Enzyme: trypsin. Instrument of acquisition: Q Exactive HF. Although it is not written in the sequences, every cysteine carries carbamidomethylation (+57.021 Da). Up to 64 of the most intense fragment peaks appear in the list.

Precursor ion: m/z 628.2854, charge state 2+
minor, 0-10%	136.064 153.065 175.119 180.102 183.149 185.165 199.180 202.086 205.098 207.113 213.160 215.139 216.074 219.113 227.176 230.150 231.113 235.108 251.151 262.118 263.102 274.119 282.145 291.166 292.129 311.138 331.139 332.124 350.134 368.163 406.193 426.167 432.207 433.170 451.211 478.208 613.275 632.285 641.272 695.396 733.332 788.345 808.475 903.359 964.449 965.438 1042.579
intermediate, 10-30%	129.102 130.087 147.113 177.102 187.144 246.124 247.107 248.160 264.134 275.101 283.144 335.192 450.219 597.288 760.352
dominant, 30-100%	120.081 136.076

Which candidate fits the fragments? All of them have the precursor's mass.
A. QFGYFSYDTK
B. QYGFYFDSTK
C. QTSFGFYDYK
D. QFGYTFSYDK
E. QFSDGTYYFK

Option: B; peptide: QYGFYFDSTK.

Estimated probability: 0.99
Ion assignments: 120.08 [F immonium] | 129.10 [y1-H2O] | 130.09 [y1-NH3] | 136.08 [Y immonium] | 147.11 [y1] | 230.15 [y2-H2O] | 235.11 [internal FD-CO] | 248.16 [y2] | 263.10 [internal FD] | 264.13 [a2] | 274.12 [b2-H2O] | 275.10 [b2-NH3] | 283.14 [internal FY-CO] | 292.13 [b2] | 311.14 [internal FY] | 331.14 [b3-H2O] | 332.12 [b3-NH3] | 335.19 [y3] | 350.13 [internal FDS] | 368.16 [internal YGF] | 426.17 [internal YFD] | 432.21 [y4-H2O] | 450.22 [y4] | 478.21 [b4-H2O] | 597.29 [y5] | 641.27 [b5-H2O] | 760.35 [y6] | 788.35 [b6-H2O] | 903.36 [b7-H2O] | 964.45 [y8]
Probable second peptide in the scan: GFGFITPEDGSK (2+), giving 205.10 [b2] | 262.12 [b3] | 291.17 [y3] | 406.19 [y4] | 632.29 [y6] | 733.33 [y7]